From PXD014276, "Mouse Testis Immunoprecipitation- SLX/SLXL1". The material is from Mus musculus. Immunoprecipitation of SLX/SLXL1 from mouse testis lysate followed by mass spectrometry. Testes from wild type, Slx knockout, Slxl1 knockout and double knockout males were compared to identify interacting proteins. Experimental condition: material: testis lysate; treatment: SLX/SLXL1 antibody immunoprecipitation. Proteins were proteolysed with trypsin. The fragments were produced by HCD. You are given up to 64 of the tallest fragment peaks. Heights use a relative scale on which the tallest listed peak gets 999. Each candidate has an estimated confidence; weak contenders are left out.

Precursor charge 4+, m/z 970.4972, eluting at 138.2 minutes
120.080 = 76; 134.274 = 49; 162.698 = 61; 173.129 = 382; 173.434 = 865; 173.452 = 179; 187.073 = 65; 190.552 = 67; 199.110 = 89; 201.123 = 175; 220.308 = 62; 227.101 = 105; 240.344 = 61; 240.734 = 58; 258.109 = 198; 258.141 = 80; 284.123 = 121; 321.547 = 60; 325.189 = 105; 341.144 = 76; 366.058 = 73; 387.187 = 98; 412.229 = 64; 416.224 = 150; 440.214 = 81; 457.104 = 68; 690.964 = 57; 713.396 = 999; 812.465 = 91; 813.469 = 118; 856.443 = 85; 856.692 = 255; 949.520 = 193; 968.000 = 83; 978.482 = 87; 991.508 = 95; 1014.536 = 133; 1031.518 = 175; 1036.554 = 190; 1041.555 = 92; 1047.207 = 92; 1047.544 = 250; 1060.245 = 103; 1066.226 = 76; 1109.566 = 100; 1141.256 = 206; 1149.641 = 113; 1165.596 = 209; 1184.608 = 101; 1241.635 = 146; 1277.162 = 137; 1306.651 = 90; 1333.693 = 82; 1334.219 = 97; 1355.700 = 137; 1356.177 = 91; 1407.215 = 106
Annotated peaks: y4 (416.224), y7 (713.396), y8 (812.465), y9 (949.520), y10 (1036.554), y11 (1149.641), y30+++ (1014.536), y34+++ (1141.256), b2 (201.123), b3 (258.141), b4 (387.187), b5-H2O (440.214), a2 (173.129), int GEA (258.109), int PEG (284.123), imm(F) (120.080)
Candidates:
- TVGEAPEGPASAFLADTTHTSLYLAGTALSHVPSLPSGR (good)
Chemical formula: C171H268N46O57
Backbone bonds with an ion: 11 of 38
Protein: Peroxisomal ATPase PEX6 (Pex6, Q99LC9)
Species: Mus musculus
Residues the ladder does not order: T1-V2, P6-P9, A10-A28, P33-L35, P36-R39